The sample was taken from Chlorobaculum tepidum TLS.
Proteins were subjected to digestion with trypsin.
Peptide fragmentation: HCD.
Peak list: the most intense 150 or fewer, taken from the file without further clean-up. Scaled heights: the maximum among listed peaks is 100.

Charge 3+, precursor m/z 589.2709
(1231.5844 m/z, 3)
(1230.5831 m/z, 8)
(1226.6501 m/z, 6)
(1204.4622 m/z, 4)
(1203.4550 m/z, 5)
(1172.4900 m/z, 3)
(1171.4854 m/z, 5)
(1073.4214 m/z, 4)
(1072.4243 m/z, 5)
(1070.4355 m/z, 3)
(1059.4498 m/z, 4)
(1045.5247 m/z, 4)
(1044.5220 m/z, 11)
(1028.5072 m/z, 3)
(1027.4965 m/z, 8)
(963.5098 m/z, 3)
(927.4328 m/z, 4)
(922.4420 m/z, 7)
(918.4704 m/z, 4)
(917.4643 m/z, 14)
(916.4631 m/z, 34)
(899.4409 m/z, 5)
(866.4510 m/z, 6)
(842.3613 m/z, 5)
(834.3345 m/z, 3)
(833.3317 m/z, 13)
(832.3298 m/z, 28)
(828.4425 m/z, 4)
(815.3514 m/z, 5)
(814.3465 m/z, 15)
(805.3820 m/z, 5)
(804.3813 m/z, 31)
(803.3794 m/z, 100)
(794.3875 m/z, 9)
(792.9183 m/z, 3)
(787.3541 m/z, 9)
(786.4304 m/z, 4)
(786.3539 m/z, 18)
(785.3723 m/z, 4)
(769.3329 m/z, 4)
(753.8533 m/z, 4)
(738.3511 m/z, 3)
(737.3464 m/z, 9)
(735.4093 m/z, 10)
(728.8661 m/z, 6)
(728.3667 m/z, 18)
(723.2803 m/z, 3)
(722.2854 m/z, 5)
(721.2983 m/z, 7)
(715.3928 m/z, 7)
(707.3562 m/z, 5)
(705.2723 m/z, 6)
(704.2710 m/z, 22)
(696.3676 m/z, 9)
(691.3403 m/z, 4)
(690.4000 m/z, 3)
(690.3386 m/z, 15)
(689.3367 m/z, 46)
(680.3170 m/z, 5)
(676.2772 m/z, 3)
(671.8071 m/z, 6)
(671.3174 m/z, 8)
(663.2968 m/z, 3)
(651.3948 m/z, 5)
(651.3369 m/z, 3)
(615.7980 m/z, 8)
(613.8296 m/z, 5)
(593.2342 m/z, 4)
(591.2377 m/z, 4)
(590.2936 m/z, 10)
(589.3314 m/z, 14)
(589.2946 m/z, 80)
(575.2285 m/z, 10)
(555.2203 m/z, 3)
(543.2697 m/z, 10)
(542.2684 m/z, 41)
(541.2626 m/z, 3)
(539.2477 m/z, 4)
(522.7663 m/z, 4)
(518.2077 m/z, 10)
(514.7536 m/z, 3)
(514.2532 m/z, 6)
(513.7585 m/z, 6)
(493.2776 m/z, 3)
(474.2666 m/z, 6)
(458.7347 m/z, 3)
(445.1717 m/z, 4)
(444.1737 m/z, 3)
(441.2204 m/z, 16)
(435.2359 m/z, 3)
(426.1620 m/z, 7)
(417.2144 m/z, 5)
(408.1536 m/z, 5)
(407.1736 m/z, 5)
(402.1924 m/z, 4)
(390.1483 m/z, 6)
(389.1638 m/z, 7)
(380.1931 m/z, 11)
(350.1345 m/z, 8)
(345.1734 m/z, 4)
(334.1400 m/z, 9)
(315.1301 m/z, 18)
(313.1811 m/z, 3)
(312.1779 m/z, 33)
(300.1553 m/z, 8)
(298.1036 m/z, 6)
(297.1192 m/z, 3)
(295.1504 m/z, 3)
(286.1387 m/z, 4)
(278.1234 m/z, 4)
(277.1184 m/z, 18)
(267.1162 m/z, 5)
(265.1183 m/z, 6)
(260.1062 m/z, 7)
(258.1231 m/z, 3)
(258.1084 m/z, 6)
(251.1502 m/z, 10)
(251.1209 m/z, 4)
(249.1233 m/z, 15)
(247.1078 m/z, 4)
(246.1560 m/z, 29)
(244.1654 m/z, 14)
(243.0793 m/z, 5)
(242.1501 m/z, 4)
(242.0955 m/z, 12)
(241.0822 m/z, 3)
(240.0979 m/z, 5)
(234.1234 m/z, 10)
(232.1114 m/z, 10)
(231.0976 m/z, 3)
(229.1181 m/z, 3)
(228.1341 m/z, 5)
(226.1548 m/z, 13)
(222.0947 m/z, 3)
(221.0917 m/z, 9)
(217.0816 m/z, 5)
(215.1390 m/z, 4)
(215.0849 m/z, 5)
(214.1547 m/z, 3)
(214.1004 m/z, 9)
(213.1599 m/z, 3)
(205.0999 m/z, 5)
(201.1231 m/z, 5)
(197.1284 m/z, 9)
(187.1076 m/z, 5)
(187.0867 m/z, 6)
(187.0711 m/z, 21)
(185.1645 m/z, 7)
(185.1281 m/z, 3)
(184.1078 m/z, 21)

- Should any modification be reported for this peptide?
  No, none.

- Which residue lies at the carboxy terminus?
  Arginine, i.e. R.

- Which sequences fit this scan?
  QMFEGEQINFTEHR
Confidence: 99%

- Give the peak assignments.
  187.0711 [internal EG] | 214.1547 [internal QI-CO] | 228.1341 [internal IN] | 231.0976 [internal TE] | 232.1114 [a2] | 240.0979 [internal EQ-H2O] | 242.0955 [b2-H2O] | 242.1501 [internal QI] | 243.0793 [b2-NH3] | 249.1233 [internal FT] | 258.1084 [internal EQ] | 260.1062 [b2] | 277.1184 [internal FE] | 278.1234 [internal FE 13C] | 295.1504 [y2-NH3] | 297.1192 [internal GEQ-H2O] | 312.1779 [y2] | 313.1811 [y2 13C] | 315.1301 [internal GEQ] | 334.1400 [internal FEG] | 345.1734 [y5++] | 389.1638 [b3-H2O] | 390.1483 [b3-NH3] | 402.1924 [y6++] | 407.1736 [b3] | 441.2204 [y3] | 444.1737 [internal EGEQ] | 458.7347 [y7++] | 513.7585 [y8-H2O++] | 514.2532 [y8-NH3++] | 514.7536 [y8-NH3++ 13C] | 518.2077 [b4-H2O] | 522.7663 [y8++] | 542.2684 [y4] | 543.2697 [y4 13C] | 575.2285 [b5-H2O] | 593.2342 [b5] | 615.7980 [y10++] | 671.8071 [y11-NH3++] | 680.3170 [y11++] | 689.3367 [y5] | 690.3386 [y5 13C] | 691.3403 [y5 13C2] | 704.2710 [b6-H2O] | 705.2723 [b6-H2O 13C] | 722.2854 [b6] | 753.8533 [y12++] | 785.3723 [y6-H2O] | 786.3539 [y6-NH3] | 787.3541 [y6-NH3 13C] | 803.3794 [y6] | 804.3813 [y6 13C] | 805.3820 [y6 13C2] | 832.3298 [b7-H2O] | 833.3317 [b7-H2O 13C] | 834.3345 [b7-H2O 13C2] | 899.4409 [y7-NH3] | 916.4631 [y7] | 917.4643 [y7 13C] | 918.4704 [y7 13C2] | 1027.4965 [y8-NH3] | 1028.5072 [y8-NH3 13C] | 1044.5220 [y8] | 1045.5247 [y8 13C] | 1059.4498 [b9-H2O] | 1230.5831 [y10] | 1231.5844 [y10 13C]

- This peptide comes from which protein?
  Glucose-6-phosphate isomerase (pgi, Q8KDQ7), residues 77 to 90.